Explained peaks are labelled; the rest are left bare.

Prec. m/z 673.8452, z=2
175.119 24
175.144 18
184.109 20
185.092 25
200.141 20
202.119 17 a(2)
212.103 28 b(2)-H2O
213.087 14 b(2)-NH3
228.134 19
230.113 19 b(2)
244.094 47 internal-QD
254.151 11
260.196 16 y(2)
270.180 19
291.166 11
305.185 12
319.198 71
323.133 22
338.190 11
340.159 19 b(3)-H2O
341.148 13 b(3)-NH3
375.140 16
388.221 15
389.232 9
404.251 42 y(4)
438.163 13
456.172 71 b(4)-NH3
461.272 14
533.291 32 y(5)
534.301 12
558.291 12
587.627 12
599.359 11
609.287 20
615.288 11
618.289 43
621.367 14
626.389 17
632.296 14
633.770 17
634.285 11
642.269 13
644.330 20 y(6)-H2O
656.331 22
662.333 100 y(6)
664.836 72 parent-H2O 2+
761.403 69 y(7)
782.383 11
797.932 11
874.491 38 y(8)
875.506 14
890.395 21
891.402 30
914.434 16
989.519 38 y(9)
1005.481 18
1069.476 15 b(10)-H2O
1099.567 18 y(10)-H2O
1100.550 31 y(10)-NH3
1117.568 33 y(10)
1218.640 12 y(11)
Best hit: QTQDLVEEGSLK
Probability: 99%
Precursor error: +2.5 ppm
Backbone bonds with an ion: 9 of 11
From protein: Membrane-spanning 4-domains subfamily A member 14 (MS4A14, A0A8U0N6J8)

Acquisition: The specimen is from Mustela nigripes. Sample details: material: semen (pooled by diet group); method: C18 nanoLC 60 min, Orbitrap Exploris 480, data-dependent acquisition. Enzymatic digestion was performed using trypsin.